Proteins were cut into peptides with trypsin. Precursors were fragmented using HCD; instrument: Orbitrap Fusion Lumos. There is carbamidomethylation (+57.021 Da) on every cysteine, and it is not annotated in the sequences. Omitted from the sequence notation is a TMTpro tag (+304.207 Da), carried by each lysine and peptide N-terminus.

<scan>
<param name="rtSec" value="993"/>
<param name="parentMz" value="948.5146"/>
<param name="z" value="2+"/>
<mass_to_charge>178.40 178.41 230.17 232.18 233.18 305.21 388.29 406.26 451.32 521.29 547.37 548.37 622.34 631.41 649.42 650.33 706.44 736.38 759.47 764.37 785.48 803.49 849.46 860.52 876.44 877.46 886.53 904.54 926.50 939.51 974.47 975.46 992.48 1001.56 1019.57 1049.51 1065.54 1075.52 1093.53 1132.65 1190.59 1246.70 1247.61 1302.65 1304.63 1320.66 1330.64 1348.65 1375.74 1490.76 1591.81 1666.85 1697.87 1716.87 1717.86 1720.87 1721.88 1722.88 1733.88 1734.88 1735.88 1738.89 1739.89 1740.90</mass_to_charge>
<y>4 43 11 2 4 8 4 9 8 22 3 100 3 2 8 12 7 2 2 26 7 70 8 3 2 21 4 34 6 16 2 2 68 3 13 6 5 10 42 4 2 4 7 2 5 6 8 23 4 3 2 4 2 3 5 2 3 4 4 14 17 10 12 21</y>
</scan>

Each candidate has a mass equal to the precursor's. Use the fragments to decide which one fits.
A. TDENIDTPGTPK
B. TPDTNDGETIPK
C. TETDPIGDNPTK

It's A: TDENIDTPGTPK.

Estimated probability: 0.99
Interpreted peaks: 451.32 is y1; 548.37 is y2; 649.42 is y3; 706.44 is y4; 803.49 is y5; 904.54 is y6; 1019.57 is y7; 1132.65 is y8; 1246.70 is y9; 1375.74 is y10; 1490.76 is y11; 406.26 is b1; 521.29 is b2; 650.33 is b3; 764.37 is b4; 877.46 is b5; 992.48 is b6; 1093.53 is b7; 1190.59 is b8; 1247.61 is b9; 1348.65 is b10; 631.41 is y3-H2O; 785.48 is y5-H2O; 886.53 is y6-H2O; 1001.56 is y7-H2O; 974.47 is b6-H2O; 975.46 is b6-NH3; 1075.52 is b7-H2O; 1330.64 is b10-H2O; 622.34 is a3; 736.38 is a4; 849.46 is a5; 1065.54 is a7; 1320.66 is a10; 939.51 is p-H2O^2; 305.21 is cleaved tag